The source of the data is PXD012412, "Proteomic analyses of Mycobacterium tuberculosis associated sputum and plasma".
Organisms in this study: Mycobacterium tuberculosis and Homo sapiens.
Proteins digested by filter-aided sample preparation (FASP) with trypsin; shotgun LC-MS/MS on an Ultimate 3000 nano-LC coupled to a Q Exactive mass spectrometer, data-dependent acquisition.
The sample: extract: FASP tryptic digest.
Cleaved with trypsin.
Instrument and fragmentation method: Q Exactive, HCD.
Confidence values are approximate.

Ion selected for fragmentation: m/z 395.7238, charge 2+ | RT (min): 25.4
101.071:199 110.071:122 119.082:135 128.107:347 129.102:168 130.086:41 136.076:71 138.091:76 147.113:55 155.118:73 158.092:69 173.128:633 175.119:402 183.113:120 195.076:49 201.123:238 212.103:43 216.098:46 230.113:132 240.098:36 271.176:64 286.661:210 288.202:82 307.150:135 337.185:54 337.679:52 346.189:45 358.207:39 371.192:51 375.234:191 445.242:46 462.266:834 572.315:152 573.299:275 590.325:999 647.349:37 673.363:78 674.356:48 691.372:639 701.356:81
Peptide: VTQSSIR (99%)
Chemical formula: C32H59N11O12; Calculated monoisotopic mass: 789.4345 Da; Bonds covered: 6 of 6; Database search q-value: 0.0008; Taxon: Homo sapiens; Precursor neutral mass: 789.433 Da; Residues whose order the peaks leave open: none
Peak annotations: y(5) at 590.325, y(4) at 462.266, y(6) at 691.372, a(2) at 173.128, y(1) at 175.119, y(5)-17 at 573.299, b(2) at 201.123, y(5)-18^2 at 286.661, immonium Q at 101.071, y(3) at 375.234, y(5)-18 at 572.315, int TQ at 230.113, b(2)-18 at 183.113, y(2) at 288.202, y(6)-18 at 673.363, y(1)-17 at 158.092, y(2)-17 at 271.176, y(6)-18^2 at 337.185, y(6)-17^2 at 337.679, y(4)-17 at 445.242, int QS at 216.098, y(6)^2 at 346.189, int TQ-18 at 212.103, y(3)-17 at 358.207